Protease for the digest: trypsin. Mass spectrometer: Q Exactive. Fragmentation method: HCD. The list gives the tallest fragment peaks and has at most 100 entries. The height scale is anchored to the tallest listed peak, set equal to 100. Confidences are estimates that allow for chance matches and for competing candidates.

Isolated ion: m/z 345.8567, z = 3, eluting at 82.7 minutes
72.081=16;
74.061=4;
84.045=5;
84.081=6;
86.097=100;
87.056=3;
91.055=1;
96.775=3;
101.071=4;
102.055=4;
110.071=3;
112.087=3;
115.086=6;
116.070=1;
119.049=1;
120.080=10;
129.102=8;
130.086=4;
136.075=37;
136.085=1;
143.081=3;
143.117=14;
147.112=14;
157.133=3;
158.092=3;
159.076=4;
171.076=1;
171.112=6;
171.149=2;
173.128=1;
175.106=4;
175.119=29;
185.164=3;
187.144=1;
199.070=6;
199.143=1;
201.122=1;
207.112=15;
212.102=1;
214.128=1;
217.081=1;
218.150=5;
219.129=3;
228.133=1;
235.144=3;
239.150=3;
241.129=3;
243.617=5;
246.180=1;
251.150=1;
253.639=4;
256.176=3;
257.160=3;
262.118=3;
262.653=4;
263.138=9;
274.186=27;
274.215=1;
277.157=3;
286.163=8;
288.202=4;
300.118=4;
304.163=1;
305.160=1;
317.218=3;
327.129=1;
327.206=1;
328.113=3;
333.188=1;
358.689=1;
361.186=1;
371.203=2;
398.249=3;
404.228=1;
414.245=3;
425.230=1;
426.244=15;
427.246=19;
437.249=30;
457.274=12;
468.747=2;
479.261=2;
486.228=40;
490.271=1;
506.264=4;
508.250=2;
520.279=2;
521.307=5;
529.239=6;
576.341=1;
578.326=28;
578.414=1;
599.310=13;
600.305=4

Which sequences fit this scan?
VRDDLYVR (confidence 0.99)

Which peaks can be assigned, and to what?
immonium V at 72.08; immonium L/I at 86.10; immonium R-NH3 at 112.09; b2-NH3++ at 120.08; immonium Y at 136.08; y1-NH3 at 158.09; y1 at 175.12; y3++ at 219.13; int. YV-CO at 235.14; b2-NH3 at 239.15; b4++ at 243.62; b2 at 256.18; y2-NH3 at 257.16; int. YV at 263.14; y2 at 274.19; b3 at 371.20; y3 at 437.25; y7++ at 468.75; b4 at 486.23; b5 at 599.31

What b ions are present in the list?
b2, b3, b4 and b5.

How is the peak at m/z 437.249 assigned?
The annotation at m/z 437.249 is y3, which stands for the last 3 residues (YVR), charge 1+.

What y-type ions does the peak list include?
y1, y2, y3 and y7.

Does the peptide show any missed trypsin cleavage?
1 missed: after R2.